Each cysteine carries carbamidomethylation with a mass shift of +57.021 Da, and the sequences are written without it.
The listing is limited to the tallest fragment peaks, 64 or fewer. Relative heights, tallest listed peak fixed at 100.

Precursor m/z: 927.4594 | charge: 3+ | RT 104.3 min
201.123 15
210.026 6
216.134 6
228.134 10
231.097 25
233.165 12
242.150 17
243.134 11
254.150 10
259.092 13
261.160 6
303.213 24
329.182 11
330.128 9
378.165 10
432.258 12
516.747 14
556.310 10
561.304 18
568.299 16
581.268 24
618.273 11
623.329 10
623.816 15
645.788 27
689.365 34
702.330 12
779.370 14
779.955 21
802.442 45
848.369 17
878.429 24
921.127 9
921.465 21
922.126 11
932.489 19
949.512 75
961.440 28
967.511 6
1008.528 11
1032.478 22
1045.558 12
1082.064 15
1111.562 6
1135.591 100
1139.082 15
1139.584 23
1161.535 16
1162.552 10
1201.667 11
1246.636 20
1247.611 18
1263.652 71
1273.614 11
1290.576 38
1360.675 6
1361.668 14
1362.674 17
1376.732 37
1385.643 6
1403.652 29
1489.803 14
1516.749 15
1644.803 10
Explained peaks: SK internal 216.134, TE internal 231.097, FL-CO internal 233.165, LQ internal 242.150, EL internal 243.134, EE internal 259.092, FL internal 261.160, y2 303.213, AEE internal 330.128, y3 432.258, b10 2+ 516.747, y4 561.304, y8 2+ 568.299, b11 2+ 581.268, b6 618.273, y9-H2O 2+ 623.329, y9-NH3 2+ 623.816, b12 2+ 645.788, y5 689.365, b13 2+ 702.330, y6 802.442, b8 848.369, precursor-H2O 3+ 921.127, precursor-NH3 3+ 921.465, y7-NH3 932.489, y7 949.512, b9 961.440, b10 1032.478, y8 1135.591, y18 2+ 1139.082, y18 2+ isotope 1139.584, b11 1161.535, y20 2+ 1246.636, y9 1263.652, b12 1290.576, y10 1376.732, b13-H2O 1385.643, b13 1403.652, y11 1489.803, b14 1516.749, b15 1644.803
What it could be:
- ASESKDTELAEELLQWFLQEEKR selected as M+1 (90%)
Modified residues: none
Calculated mass: 2778.3712 Da
Bond coverage: 17 of 22
Source protein: Clathrin heavy chain 1 (CLTC, Q00610)
Protein positions: 1541-1563
Residues whose order the peaks leave open: A1-E3, S4-K5, T7-E8, K22-R23

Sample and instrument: Species sampled: Homo sapiens. Sample conditions: material: lung tissue; clinical group: adjacent non-malignant lung tissue; method: nanoLC-MS/MS, Q Exactive Plus, data-dependent, label-free. Fragmentation: HCD.